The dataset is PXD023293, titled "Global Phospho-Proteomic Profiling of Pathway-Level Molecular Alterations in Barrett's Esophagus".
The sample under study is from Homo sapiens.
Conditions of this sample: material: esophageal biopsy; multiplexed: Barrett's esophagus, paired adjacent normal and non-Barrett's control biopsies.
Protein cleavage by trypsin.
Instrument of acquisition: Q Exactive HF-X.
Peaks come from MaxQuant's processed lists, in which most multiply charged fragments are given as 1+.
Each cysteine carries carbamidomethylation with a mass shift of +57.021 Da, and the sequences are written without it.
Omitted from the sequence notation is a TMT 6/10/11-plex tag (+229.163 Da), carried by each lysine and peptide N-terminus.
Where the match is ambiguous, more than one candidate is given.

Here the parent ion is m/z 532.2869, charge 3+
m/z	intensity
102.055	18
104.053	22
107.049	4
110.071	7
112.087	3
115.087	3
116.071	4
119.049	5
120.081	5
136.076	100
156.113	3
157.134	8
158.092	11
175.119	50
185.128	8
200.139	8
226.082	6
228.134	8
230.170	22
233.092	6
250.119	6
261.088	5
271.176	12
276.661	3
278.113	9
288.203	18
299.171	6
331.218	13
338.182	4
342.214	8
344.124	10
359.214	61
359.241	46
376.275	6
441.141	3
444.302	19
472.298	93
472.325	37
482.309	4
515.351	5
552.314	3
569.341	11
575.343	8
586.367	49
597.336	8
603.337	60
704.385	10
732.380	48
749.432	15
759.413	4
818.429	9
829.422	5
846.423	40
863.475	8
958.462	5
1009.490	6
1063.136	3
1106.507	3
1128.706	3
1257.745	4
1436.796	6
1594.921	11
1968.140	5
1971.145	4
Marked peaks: {"102.055": "Imm-E", "104.053": "Imm-M", "112.087": "Imm-R-NH3", "136.076": "Imm-Y", "157.134": "int. IA-CO", "158.092": "y1-NH3", "175.119": "y1", "185.128": "int. IA", "200.139": "int. NI-CO", "228.134": "int. NI", "230.170": "cleaved tag", "250.119": "int. NY-CO", "271.176": "y2-NH3", "278.113": "int. NY", "288.203": "y2", "299.171": "int. NIA", "331.218": "a1", "342.214": "y3-NH3", "359.214": "b1", "359.241": "y3", "444.302": "a2", "472.298": "b2", "472.325": "y4", "569.341": "y5-NH3", "575.343": "a3", "586.367": "y5", "603.337": "b3", "704.385": "a4", "732.380": "b4", "749.432": "y6", "818.429": "a5", "846.423": "b5", "863.475": "y7", "1009.490": "b6", "1106.507": "b7-NH3"}
Best candidate: EIMENYNIALR (99%)
Chemical formula: C67[13C]4H116N17[15N]O21S; Monoisotopic mass: 1593.8388 Da; Precursor error: +0.1 ppm; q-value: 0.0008; Order not shown by the fragments: none